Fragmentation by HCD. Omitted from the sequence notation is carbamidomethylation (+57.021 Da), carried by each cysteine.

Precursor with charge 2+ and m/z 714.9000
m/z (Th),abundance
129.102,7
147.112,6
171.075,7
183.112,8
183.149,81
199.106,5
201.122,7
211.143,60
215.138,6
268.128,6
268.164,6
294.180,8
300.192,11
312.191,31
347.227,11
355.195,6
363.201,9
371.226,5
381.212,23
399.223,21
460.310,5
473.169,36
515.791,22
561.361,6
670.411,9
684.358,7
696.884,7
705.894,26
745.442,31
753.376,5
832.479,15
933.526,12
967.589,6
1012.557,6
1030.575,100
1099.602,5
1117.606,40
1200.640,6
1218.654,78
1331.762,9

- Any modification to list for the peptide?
  No modifications to list.

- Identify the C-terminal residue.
  That is lysine (K).

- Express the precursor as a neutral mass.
  1427.785 Da; that is (m/z − 1.00728) times 2.

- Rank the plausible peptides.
  PLTSPTSPSTLSLK (0.99)

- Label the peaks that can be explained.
  1030.575 -> y10; 183.149 -> a2; 1218.654 -> y12; 211.143 -> b2; 1117.606 -> y11; 745.442 -> y7; 312.191 -> b3; 705.894 -> precursor-H2O^2; 381.212 -> b4-H2O; 515.791 -> y10^2; 399.223 -> b4; 832.479 -> y8; 933.526 -> y9; 347.227 -> y3; 294.180 -> b3-H2O; 183.112 -> int(LS-H2O); 201.122 -> int(LS); 684.358 -> b7; 129.102 -> y1-H2O; 147.112 -> y1; 561.361 -> y5; 215.138 -> int(LT); 1200.640 -> y12-H2O; 1012.557 -> y10-H2O; 199.106 -> int(PT); 1099.602 -> y11-H2O; 460.310 -> y4; 371.226 -> a4

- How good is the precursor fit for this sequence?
  That is an error of -1.2 ppm, since the calculated m/z is 714.9009.